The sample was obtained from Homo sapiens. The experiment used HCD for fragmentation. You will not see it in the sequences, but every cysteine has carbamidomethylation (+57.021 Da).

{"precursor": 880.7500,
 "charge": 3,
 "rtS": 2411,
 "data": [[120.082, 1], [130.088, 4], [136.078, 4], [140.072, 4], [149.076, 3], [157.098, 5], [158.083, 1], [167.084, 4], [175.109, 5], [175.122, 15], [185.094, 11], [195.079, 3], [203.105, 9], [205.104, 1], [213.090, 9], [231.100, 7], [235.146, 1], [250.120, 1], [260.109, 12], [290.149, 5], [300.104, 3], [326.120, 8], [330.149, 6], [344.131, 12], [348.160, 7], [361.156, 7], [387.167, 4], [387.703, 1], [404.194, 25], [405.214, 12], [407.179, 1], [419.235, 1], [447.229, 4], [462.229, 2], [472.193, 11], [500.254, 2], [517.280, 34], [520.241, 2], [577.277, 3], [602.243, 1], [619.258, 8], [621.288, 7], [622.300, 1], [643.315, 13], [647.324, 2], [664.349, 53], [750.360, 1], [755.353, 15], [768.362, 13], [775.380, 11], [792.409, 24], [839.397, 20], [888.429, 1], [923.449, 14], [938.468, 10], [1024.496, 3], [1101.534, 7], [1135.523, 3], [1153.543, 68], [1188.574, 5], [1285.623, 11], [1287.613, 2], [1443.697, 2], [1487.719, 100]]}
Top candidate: (ac)-EIIANDQGNRTTPSYVAFTDTER
Confidence: about even, 45%
Competing matches: (ac)-EILANDQGNRTTPSYVAFTDTER (about even, 45%)
The I/L forms fit the peaks equally well.
Measured neutral mass: 2639.228 Da
Assignments under the best match: y13 1487.719; y7 839.397; y1 175.122; y6 768.362; y11²⁺ 643.315; y3 405.214; y11 1285.623; internal PS 185.094; y8 938.468; internal TE-H2O 213.090; internal TT 203.105; y5 621.288; internal PSY 348.160; internal TE 231.100; y9 1101.534; internal PSY-H2O 330.149; internal PS-CO 157.098; y10 1188.574; internal TT-CO 175.109; immonium Y 136.078; internal PSYV 447.229; internal PS-H2O 167.084; y4 520.241; y6-H2O 750.360; immonium F 120.082; internal VAFT 419.235